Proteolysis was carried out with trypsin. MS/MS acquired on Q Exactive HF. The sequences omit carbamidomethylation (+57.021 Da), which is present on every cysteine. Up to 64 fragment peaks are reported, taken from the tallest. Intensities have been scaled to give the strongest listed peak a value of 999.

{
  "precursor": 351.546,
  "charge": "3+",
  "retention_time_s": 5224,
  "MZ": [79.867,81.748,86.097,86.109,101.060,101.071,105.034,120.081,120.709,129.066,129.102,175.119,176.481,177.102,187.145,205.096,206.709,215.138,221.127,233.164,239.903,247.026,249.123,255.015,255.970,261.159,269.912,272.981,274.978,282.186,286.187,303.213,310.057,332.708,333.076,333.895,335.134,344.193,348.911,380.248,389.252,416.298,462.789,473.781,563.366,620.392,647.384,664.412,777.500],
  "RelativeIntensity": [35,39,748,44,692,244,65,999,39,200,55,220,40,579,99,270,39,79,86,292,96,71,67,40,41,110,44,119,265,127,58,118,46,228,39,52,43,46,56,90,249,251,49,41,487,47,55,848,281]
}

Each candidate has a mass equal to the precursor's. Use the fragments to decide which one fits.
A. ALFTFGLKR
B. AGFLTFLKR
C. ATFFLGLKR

Pick B, AGFLTFLKR.

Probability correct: 99%
Peak annotations:
175.119 → y1
303.213 → y2
416.298 → y3
563.366 → y4
282.186 → y4(2+)
664.412 → y5
332.708 → y5(2+)
777.500 → y6
389.252 → y6(2+)
462.789 → y7(2+)
129.066 → b2
286.187 → y2-17
647.384 → y5-17
380.248 → y6-18(2+)
101.071 → a2
177.102 → int. GF-28
187.145 → int. LT-28
205.096 → int. GF
215.138 → int. LT
221.127 → int. TF-28
233.164 → int. FL-28
249.123 → int. TF
261.159 → int. FL
86.097 → imm. L/I
120.081 → imm. F